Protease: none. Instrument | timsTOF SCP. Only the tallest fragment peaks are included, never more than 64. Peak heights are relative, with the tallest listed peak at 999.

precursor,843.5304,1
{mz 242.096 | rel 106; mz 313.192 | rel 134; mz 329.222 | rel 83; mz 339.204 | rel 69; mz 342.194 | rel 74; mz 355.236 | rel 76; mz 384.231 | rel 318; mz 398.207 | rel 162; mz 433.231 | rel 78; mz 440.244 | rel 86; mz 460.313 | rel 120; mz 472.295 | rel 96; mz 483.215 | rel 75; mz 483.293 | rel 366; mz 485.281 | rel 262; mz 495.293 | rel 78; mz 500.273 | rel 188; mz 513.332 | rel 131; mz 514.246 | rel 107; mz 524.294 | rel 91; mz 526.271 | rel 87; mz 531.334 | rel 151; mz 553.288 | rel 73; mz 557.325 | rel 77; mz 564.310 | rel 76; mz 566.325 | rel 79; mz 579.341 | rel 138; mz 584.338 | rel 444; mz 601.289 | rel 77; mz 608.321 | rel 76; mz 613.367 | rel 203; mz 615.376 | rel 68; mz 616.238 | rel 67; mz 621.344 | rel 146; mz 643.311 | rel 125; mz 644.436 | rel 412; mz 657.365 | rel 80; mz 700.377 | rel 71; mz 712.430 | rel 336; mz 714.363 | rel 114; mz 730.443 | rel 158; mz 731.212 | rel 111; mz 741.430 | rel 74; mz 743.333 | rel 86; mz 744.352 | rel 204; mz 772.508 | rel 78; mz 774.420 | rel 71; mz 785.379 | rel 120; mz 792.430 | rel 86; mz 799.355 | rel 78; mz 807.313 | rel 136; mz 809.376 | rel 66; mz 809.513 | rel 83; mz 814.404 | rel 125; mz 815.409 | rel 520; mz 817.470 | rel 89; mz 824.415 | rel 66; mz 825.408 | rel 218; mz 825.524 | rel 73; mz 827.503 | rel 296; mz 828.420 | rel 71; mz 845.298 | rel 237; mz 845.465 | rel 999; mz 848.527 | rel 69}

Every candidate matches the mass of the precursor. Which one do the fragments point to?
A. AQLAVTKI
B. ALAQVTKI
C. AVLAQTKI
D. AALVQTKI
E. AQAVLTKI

The answer is A, AQLAVTKI.

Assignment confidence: near certain
Ion assignments:
b3	313.192
int(VTK)	329.222
b4	384.231
y4	460.313
b5	483.293
y5-H2O	513.332
y5	531.334
b6-H2O	566.325
b6	584.338
y6	644.436
b7	712.430
y7	772.508
precursor-H2O	825.524